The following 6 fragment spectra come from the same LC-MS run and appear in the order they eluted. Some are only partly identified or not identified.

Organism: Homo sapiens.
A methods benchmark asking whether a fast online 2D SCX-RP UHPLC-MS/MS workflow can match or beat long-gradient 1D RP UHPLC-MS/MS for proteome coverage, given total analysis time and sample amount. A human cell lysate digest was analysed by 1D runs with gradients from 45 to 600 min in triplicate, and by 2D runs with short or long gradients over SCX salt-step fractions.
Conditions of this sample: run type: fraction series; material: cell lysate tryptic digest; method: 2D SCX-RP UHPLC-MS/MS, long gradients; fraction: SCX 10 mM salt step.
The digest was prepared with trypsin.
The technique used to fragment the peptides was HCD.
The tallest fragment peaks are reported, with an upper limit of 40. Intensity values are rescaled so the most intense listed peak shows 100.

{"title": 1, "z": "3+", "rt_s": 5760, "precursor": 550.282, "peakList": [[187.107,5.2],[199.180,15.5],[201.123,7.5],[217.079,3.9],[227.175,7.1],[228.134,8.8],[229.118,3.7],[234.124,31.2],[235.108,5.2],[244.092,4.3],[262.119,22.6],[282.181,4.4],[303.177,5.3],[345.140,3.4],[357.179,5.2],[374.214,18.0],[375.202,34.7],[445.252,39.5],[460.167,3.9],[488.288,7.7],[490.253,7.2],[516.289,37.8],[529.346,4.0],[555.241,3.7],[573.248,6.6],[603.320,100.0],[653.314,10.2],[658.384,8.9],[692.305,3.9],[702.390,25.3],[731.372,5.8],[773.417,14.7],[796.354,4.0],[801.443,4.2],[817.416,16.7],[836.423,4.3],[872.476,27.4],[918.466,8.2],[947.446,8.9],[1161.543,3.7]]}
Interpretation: NFILDQTN[Deamidated]VSAAAQR
Assignment confidence: 99%
Modified residues: deamidation on N8
Intensity explained: 59%
Ion assignments: 187.11 (int. VS), 199.18 (int. IL-CO), 201.12 (int. LD-CO), 227.18 (int. IL), 229.12 (int. LD), 234.12 (a2+), 244.09 (int. DQ), 262.12 (b2+), 303.18 (y2+), 345.14 (int. DQT), 357.18 (int. LDQ), 374.21 (y3+), 375.20 (b3+), 445.25 (y4+), 460.17 (int. DQTN[Deamidated]), 488.29 (b4+), 516.29 (y5+), 702.39 (y7+), 731.37 (b6+), 817.42 (y8+), 918.47 (y9+), 947.45 (b8+), 1161.54 (y11+)

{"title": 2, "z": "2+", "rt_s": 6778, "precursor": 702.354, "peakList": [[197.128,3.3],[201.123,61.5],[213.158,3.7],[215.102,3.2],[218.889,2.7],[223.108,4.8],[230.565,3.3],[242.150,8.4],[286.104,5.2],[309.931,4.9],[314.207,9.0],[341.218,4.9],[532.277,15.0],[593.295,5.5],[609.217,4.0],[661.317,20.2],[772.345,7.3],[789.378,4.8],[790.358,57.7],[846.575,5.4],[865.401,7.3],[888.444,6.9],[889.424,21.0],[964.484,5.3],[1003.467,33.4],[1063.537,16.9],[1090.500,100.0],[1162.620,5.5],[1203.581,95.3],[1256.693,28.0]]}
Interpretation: TVLSNVQ[Deamidated]EELDR
Assignment confidence: 95%
Modified residues: deamidation on Q7
Intensity explained: 77%
Ion assignments: 201.12 (b2+), 213.16 (int. VL), 314.21 (b3+), 532.28 (y4+), 593.30 (y10-H2O++), 661.32 (y5+), 772.35 (y6-H2O+), 790.36 (y6+), 889.42 (y7+), 1003.47 (y8+), 1090.50 (y9+), 1203.58 (y10+)

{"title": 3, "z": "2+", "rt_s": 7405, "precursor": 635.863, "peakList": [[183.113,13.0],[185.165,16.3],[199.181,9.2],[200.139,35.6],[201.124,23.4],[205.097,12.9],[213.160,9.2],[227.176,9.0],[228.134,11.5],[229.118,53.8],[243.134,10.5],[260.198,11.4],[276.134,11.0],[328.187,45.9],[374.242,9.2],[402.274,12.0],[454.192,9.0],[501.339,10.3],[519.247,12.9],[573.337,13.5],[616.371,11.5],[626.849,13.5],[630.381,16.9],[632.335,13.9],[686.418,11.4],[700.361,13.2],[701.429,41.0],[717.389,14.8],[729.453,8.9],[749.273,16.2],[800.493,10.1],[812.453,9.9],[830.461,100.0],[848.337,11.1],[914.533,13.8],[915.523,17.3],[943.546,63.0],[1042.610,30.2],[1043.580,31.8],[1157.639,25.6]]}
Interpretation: IDVLQ[Deamidated]AEVAALK
Assignment confidence: 99%
Modified residues: deamidation on Q5
Intensity explained: 54%
Ion assignments: 185.17 (int. VL-CO), 201.12 (a2+), 213.16 (int. VL), 229.12 (b2+), 243.13 (int. LQ[Deamidated]), 260.20 (y2+), 328.19 (b3+), 402.27 (y4+), 501.34 (y5+), 630.38 (y6+), 812.45 (y8-H2O+), 830.46 (y8+), 943.55 (y9+), 1042.61 (y10+), 1157.64 (y11+)

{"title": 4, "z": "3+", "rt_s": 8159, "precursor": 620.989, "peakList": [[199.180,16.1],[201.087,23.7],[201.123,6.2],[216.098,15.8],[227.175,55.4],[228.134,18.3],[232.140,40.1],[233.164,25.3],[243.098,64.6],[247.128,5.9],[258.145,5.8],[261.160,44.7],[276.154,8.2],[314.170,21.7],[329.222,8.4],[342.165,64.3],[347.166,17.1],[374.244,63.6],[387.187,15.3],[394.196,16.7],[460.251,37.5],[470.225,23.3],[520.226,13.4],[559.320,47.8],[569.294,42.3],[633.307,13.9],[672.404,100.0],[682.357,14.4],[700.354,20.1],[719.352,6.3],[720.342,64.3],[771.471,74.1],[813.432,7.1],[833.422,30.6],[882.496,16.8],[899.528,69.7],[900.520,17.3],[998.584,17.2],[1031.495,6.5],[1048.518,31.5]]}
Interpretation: AELGTDLLSQLSLEDQ[Deamidated]K
Assignment confidence: 99%
Modified residues: deamidation on Q16
Intensity explained: 22%
Ion assignments: 201.09 (b2+), 258.15 (y2-H2O+), 276.15 (y2+), 314.17 (b3+), 387.19 (int. LGTD), 520.23 (y4+), 633.31 (y5+), 700.35 (b7+), 720.34 (y6+), 813.43 (b8+), 833.42 (y7+), 1031.50 (y9-NH3+), 1048.52 (y9+)

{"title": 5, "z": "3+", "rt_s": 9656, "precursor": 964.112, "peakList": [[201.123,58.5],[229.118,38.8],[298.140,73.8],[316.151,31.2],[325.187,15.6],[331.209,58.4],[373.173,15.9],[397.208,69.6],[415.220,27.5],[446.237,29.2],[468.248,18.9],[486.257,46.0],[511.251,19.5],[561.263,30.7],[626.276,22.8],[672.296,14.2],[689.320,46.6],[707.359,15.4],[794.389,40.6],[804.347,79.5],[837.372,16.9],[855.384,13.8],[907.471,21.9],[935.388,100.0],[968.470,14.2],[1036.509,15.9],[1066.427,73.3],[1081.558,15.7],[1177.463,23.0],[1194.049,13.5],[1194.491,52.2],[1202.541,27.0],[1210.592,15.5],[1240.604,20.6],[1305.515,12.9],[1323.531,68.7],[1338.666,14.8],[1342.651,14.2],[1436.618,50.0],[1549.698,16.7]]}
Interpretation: DISVAPLNADDQTLLEQMMDQDDGVR picked at isotope +1
Assignment confidence: 70%
Close rivals: DISVAPLN[Deamidated]ADDQTLLEQMMDQDDGVR (10%); DISVAPLNADDQ[Deamidated]TLLEQMMDQDDGVR (5%)
Ion assignments (top candidate): 201.12 (a2+), 229.12 (b2+), 298.14 (b3-H2O+), 316.15 (b3+), 325.19 (int. PLN), 331.21 (y3+), 397.21 (b4-H2O+), 415.22 (b4+), 446.24 (y4+), 468.25 (b5-H2O+), 486.26 (b5+), 511.25 (int. PLNAD), 561.26 (y5+), 626.28 (int. PLNADD), 672.30 (y6-NH3+), 689.32 (y6+), 804.35 (y7+), 935.39 (y8+), 1066.43 (y9+), 1177.46 (y10-NH3+), 1194.49 (y10+), 1202.54 (y21++), 1305.52 (y11-H2O+), 1323.53 (y11+), 1436.62 (y12+), 1549.70 (y13+)

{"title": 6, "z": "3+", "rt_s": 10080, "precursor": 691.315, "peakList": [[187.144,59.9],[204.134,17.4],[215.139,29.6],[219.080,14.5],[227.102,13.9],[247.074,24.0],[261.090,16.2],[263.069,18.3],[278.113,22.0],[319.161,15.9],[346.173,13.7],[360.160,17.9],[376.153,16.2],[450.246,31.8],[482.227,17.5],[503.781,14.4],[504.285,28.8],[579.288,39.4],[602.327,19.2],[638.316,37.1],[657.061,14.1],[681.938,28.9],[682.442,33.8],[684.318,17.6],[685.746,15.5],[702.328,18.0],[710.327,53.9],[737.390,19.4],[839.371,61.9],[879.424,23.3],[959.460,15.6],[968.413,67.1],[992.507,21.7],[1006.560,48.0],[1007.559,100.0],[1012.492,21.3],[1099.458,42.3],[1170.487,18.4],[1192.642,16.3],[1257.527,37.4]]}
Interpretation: TLN[Deamidated]ASDVLSAMEEMEFQR
Assignment confidence: 99%
Modified residues: deamidation on N3
Intensity explained: 43%
Ion assignments: 187.14 (a2+), 215.14 (b2+), 261.09 (int. ME), 450.25 (y3+), 579.29 (y4+), 684.32 (b7-H2O+), 702.33 (b7+), 710.33 (y5+), 839.37 (y6+), 968.41 (y7+), 1099.46 (y8+), 1170.49 (y9+), 1257.53 (y10+)